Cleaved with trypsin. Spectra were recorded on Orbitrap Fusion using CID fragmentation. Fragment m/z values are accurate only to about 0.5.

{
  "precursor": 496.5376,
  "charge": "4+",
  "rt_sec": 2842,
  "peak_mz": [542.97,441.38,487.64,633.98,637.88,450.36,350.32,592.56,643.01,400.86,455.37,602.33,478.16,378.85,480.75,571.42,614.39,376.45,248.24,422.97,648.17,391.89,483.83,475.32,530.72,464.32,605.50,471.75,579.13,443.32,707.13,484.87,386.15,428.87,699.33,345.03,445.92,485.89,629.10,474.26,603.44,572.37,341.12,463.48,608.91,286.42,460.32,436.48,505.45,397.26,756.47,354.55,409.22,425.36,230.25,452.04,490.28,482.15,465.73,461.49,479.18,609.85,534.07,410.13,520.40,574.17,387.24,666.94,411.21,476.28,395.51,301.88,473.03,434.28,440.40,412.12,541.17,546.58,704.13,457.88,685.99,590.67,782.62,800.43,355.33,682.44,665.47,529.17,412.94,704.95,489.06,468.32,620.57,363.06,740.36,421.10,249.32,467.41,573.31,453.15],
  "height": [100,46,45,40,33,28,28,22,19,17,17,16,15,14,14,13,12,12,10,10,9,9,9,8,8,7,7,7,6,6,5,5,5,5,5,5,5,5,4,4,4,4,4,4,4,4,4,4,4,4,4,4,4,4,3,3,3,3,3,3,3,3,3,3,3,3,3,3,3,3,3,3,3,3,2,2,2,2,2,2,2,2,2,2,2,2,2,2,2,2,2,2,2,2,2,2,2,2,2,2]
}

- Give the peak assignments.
  y1 376.45, y2 505.45, y3 602.33, y5 756.47, y5++ 378.85, y8++ 542.97, y9++ 592.56, b2 443.32, b3 571.42, b5 800.43, b9++ 614.39, y4++ or b4++ 350.32, b10-H2O++ or y10-H2O++ 633.98, y10++ or b10++ 643.01, b3 isotope 572.37, y3 isotope 603.44

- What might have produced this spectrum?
  [TMT6plex]-NVQQTVSAK[Acetyl]GPPEK[TMT6plex] (99%)